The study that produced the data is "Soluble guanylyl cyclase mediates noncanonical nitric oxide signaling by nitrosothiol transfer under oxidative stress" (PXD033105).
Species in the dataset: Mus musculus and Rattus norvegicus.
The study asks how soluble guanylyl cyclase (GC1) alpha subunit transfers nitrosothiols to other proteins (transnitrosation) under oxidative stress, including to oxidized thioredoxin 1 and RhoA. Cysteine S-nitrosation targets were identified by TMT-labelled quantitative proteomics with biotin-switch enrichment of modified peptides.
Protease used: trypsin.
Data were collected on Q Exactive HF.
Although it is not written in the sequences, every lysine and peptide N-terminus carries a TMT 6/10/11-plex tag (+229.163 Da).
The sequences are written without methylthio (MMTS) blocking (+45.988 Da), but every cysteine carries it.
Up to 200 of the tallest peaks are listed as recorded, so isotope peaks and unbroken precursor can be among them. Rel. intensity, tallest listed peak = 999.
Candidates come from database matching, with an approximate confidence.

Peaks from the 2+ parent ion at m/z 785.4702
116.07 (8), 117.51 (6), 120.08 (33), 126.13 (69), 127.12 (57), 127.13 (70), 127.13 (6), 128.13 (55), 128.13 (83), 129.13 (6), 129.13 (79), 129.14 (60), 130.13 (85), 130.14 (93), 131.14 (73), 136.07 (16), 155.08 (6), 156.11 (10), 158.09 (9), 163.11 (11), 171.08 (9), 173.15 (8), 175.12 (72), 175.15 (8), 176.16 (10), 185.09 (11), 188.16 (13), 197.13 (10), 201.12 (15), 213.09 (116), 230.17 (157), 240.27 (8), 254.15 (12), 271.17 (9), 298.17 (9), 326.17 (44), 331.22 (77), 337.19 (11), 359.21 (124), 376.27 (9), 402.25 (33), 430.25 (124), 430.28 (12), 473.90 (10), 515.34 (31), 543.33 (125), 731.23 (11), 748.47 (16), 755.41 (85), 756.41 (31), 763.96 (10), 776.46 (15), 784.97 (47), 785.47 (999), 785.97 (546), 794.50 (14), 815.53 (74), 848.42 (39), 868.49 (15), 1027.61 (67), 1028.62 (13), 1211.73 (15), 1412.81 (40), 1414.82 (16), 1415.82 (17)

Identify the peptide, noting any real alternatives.
EALPDILTSIIR - near certain, 99%

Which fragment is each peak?
y1 175.12
y7 815.53
y9 1027.61
y11 1211.73
b1 359.21
b2 430.25
b3 543.33
b5 755.41
b6 868.49
y1-NH3 158.09
y2-NH3 271.17
a1 331.22
a2 402.25
a3 515.34
precursor-H2O 2+ 776.46
precursor 2+ 785.47
internal-PD-CO 185.09
internal-SI 201.12
internal-PD 213.09
internal-LPD 326.17
intact tag 230.17
reporter 126.13
reporter 127.12
reporter 127.13
reporter 127.13
reporter 128.13
reporter 128.13
reporter 129.13
reporter 129.13
reporter 129.14
reporter 130.13
reporter 130.14
reporter 131.14
b5 iso1 756.41
precursor 2+ iso1 785.97
y9 iso1 1028.62

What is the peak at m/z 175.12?
Ion y1 is the peak at m/z 175.12: the last residue (R), charge 1+.